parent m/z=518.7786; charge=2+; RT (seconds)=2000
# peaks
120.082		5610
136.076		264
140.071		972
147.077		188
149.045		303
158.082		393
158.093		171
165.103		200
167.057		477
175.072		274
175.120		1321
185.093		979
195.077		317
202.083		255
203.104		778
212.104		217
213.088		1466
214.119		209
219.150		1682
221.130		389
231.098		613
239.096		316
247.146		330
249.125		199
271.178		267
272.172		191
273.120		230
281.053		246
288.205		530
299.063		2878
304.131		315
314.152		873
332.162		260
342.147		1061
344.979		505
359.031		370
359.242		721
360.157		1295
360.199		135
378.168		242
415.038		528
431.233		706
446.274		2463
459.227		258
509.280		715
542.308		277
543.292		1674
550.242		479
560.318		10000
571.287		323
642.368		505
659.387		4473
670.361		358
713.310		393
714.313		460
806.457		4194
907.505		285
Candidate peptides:
- Q[Deamidated]TFVNSAIR (high, 99%)
Modified residues: deamidation on Q1 | Theoretical neutral mass: 1035.5349 Da | Precursor error: +7.5 ppm | Matched intensity: 71% | Cleavages seen: 8 of 8 | Protein: Chitotriosidase-1 (CHIT1, Q13231) | Location: 117-125 | Residues whose order the peaks leave open: none
What each peak is: 120.082 Imm-F | 158.093 y1-NH3+ | 175.120 y1+ | 202.083 int. NS | 203.104 a2+ | 213.088 b2-H2O+ | 214.119 int. VN | 219.150 int. FV-CO | 221.130 int. TF-CO | 231.098 b2+ | 247.146 int. FV | 249.125 int. TF | 271.178 y2-NH3+ | 273.120 int. NSA | 288.205 y2+ | 359.242 y3+ | 360.157 b3-H2O+ | 378.168 b3+ | 446.274 y4+ | 459.227 b4-H2O+ | 542.308 y5-H2O+ | 543.292 y5-NH3+ | 560.318 y5+ | 659.387 y6+ | 806.457 y7+ | 907.505 y8+

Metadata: The sample comes from Homo sapiens. Protein cleavage by trypsin. Fragmentation | HCD.